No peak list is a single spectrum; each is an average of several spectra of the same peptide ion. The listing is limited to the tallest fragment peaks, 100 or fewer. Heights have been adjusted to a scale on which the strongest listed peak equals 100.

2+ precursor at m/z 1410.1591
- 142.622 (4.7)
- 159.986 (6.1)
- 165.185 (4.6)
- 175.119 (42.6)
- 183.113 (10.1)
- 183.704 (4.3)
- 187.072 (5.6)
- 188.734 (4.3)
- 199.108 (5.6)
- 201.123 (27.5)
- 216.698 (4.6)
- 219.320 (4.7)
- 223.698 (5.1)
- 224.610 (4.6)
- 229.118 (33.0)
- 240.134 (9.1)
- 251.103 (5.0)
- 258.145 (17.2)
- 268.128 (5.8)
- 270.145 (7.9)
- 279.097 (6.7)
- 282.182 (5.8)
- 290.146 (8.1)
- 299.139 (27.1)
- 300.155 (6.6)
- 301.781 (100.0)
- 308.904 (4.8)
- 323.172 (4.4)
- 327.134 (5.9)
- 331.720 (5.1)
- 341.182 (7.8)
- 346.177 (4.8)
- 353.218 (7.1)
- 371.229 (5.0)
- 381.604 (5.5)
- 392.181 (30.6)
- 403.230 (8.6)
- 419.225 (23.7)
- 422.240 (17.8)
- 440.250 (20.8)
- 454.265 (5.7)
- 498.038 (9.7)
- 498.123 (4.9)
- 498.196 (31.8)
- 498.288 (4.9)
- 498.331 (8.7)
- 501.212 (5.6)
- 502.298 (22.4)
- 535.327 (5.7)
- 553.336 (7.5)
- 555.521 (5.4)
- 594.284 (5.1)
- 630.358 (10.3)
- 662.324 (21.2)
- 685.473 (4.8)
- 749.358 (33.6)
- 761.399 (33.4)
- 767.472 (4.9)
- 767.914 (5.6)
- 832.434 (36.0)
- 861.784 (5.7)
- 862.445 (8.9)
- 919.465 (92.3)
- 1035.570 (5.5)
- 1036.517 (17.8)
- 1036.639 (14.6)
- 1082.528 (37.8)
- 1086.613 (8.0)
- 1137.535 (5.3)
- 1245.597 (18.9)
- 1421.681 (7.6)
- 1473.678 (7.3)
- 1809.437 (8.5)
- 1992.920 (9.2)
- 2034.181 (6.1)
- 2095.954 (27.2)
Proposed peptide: QVYALGTET[Phospho]FRLDYYSAMQVLDR, 0.55; or QVY[Phospho]ALGTETFRLDYYSAMQVLDR, 0.25; or QVYALGT[Phospho]ETFRLDYYSAMQVLDR, 0.20
The site of the modification is ambiguous.
Ion assignments, assuming the first: y8 (919.465), y1 (175.119), y9 (1082.528), y7 (832.434), y6 (761.399), int. LDY (392.181), y4 (502.298), y10 (1245.597), y5 (630.358), y3 (403.230), y2 (290.146)

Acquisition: The sample material stems from Escherichia coli. Method used for fragmentation: HCD.